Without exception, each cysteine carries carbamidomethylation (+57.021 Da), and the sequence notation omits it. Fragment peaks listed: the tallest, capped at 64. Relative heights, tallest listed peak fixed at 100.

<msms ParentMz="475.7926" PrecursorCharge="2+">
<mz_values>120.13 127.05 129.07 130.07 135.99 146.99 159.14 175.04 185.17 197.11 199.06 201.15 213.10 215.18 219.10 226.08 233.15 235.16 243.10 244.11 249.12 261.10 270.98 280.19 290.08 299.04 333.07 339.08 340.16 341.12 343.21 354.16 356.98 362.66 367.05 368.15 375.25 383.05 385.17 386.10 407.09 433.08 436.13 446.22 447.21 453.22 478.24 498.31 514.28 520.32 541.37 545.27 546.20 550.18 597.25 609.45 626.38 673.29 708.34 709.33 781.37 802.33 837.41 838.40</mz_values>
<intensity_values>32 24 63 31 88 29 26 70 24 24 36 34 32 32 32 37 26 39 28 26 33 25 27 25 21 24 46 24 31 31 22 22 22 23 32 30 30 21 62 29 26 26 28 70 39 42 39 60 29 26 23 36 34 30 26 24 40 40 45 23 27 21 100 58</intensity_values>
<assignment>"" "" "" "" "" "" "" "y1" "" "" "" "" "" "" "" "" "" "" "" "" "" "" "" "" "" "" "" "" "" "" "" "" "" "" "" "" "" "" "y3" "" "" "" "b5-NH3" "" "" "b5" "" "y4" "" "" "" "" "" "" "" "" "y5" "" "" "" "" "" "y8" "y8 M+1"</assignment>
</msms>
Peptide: LGGPQLPIR, 0.99
Modifications: none
Formula: C43H75N13O11
Precursor error: -0.3 ppm
Backbone bonds with an ion: 5 of 8
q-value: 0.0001
Taxon: Trichodesmium erythraeum
Residues the ladder does not order: G2-P4, P7-I8

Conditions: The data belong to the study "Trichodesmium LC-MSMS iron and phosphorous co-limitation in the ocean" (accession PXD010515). Biological source: Trichodesmium erythraeum IMS101. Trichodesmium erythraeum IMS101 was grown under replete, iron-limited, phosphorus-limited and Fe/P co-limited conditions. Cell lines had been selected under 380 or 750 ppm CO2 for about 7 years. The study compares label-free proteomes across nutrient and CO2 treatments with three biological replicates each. Conditions of this sample: strain: IMS101. The protein sample was treated with trypsin for digestion. Instrument used: Orbitrap Fusion. Fragments were measured at unit resolution, so match them within 0.5 m/z.